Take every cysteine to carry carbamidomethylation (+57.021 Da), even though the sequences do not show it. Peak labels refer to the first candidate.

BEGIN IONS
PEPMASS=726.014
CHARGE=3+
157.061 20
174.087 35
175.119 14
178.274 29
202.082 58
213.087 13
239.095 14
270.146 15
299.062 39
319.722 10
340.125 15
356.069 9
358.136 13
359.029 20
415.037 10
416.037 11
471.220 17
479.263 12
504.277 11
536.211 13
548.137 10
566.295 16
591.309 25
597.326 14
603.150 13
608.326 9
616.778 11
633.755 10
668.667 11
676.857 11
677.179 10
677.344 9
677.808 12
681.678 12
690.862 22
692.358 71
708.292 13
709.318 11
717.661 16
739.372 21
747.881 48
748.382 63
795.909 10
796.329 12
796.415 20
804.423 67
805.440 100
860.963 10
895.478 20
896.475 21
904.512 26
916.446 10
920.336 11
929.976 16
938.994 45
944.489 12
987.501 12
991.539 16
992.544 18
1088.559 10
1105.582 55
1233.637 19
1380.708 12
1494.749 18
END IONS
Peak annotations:
504.277  y(4)
591.309  y(5) +S
692.358  y(6) +T
805.440  y(7) +L
904.512  y(8) +V
991.539  y(9) +S
1105.582  y(10) +N
1233.637  y(11) +Q
1380.708  y(12) +F
690.862  y(12)^2+
1494.749  y(13) +N
747.881  y(13)^2+
804.423  y(14)^2+ +L
860.963  y(15)^2+ +L
202.082  b(2) +NS
796.329  b(7)
1088.559  y(10)-NH3
608.326  y(11)-H2O^2+
739.372  y(13)-NH3^2+
795.909  y(14)-NH3^2+
895.478  y(16)-H3PO4^2+
938.994  y(17)-H3PO4^2+
358.136  b(4)-H3PO4
471.220  b(5)-H3PO4
174.087  a(2)
748.382  y(13)^2+ isotope
992.544  y(9) isotope
Match: NSSS[Phospho]LLNFQNSVLTSNKDK
ID confidence: likely
Other candidates: NSS[Phospho]SLLNFQNSVLTSNKDK (unlikely)
Precursor neutral mass: 2175.020 Da

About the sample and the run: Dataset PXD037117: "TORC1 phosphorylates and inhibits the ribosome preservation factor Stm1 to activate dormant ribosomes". Organisms in this study: Saccharomyces cerevisiae and Homo sapiens. Recorded for this sample: extract: phosphopeptides (Fe(III)-IMAC enrichment). The data come from Orbitrap Fusion Lumos.